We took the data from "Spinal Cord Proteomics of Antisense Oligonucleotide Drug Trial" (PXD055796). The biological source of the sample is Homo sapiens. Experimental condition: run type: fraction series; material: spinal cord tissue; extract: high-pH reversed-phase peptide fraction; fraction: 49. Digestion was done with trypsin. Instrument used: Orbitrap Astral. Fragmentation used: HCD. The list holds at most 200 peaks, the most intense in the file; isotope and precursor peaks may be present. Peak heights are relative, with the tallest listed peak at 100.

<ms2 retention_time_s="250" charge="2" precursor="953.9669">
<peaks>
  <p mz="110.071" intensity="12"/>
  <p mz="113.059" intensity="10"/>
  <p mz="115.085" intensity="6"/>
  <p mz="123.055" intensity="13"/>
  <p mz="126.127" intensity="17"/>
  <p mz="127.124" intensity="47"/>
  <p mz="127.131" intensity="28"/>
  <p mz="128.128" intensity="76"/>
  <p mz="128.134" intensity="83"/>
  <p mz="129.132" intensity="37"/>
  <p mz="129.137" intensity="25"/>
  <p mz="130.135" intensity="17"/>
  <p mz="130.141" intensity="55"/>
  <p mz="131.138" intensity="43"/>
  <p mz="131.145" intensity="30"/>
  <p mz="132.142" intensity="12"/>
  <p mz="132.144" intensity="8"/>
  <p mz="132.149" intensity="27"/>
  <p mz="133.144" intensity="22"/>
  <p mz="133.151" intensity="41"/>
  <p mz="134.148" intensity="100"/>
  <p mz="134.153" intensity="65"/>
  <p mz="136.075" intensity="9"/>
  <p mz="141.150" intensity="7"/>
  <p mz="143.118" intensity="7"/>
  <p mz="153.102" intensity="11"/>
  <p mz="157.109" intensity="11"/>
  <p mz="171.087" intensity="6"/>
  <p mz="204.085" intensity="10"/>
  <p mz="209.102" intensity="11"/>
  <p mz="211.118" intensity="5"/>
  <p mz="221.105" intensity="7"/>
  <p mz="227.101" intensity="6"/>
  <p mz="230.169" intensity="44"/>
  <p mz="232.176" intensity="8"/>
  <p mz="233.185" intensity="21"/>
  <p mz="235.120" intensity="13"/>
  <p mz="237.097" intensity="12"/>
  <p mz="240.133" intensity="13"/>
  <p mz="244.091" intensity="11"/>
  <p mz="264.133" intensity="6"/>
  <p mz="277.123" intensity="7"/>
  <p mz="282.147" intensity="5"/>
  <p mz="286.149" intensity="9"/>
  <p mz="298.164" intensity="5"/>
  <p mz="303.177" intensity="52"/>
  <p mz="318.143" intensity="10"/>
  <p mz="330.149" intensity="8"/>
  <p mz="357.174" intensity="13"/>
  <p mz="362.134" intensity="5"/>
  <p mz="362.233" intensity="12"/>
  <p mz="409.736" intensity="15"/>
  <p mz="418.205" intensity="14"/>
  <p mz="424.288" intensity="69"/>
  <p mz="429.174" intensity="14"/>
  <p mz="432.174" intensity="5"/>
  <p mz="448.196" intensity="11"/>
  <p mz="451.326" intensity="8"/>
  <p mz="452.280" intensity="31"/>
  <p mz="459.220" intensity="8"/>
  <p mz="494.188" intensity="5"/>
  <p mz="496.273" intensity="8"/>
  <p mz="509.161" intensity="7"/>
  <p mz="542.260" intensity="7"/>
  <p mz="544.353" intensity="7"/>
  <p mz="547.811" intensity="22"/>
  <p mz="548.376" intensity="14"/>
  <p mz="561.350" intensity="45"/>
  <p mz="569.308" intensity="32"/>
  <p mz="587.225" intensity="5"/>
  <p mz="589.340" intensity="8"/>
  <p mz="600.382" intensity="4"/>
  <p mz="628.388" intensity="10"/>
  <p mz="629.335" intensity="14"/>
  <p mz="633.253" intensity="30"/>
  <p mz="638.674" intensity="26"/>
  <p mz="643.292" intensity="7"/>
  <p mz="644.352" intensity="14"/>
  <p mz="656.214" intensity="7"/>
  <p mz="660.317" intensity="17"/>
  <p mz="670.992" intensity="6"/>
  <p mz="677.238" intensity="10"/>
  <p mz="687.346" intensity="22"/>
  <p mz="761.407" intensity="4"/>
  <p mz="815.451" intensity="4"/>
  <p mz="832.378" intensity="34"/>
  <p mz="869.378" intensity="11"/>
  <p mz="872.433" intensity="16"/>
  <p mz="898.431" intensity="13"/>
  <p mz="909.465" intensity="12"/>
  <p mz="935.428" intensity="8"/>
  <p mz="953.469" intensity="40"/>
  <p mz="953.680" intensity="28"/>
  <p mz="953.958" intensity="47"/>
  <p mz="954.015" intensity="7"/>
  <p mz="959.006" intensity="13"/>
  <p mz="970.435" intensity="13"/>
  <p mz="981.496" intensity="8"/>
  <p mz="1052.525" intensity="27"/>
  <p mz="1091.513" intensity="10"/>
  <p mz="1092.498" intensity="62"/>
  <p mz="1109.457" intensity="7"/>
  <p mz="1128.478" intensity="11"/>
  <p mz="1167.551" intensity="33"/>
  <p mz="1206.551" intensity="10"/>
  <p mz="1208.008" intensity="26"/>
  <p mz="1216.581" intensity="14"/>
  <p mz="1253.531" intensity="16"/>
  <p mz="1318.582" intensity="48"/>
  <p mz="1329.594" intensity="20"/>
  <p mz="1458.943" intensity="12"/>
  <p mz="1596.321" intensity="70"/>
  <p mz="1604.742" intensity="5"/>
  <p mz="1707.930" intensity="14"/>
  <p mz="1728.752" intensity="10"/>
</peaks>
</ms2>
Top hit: (tmtpro)-FHPEPYGLEDDQR 0.99
Modifications: a TMTpro tag on the N-terminus
Backbone bonds with an ion: 6 of 12
Source protein: Catenin delta-1 (CTNND1, O60716)
Residues: 275-287
Taxon: Homo sapiens
Precursor neutral mass: 1905.919 Da
Order taken from the database: P3-E4, P5-Y6, G7-D10, Q12-R13
Fragment assignments:
mz,ion
110.07,Imm-H
126.13,tag reporter
127.12,tag reporter
127.13,tag reporter
128.13,tag reporter
128.13,tag reporter
129.13,tag reporter
129.14,tag reporter
130.14,tag reporter
130.14,tag reporter
131.14,tag reporter
131.15,tag reporter
132.14,tag reporter
132.14,tag reporter
132.15,tag reporter
133.14,tag reporter
133.15,tag reporter
134.15,tag reporter
134.15,tag reporter
136.08,Imm-Y
157.11,y1-H2O
286.15,y2-NH3
303.18,y2
318.14,PYG internal
418.21,y3
424.29,a1
452.28,b1
561.35,a2
589.34,b2
815.45,b4
832.38,y7
953.96,precursor²⁺
1092.50,y9
1318.58,y11
1604.74,b11